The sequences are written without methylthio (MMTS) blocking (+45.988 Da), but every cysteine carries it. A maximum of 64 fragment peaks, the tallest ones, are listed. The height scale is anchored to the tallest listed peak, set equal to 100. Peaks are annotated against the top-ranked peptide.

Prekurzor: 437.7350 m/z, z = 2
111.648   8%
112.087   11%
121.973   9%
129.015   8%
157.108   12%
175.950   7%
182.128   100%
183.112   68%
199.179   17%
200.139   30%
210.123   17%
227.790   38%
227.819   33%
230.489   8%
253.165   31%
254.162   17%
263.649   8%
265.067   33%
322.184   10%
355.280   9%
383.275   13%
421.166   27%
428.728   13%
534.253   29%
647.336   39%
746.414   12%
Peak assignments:
| m/z | ion |
|---|---|
| 647.34 | y5 |
| 265.07 | y2 |
| 200.14 | a2 |
| 534.25 | y4 |
| 421.17 | y3 |
| 210.12 | b2-H2O |
| 428.73 | precursor-H2O(2+) |
| 383.28 | internal-LIR |
| 112.09 | R-NH3 immonium |
Best hit: QVLIRPC - 99%
Formula: C37H67N11O9S2
Calculated mass: 873.4565 Da
Precursor error: -1.2 ppm
Protein: Small ribosomal subunit protein uS8 (RPS15A, P62244)
Location: 24-30
Taxon: Homo sapiens
Residues whose order the peaks leave open: Q1-V2, P6-C7

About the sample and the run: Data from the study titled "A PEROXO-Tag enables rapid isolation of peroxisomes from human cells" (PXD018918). Species of origin: Homo sapiens. Proteins were cut into peptides with trypsin. These spectra were measured on Q Exactive HF-X.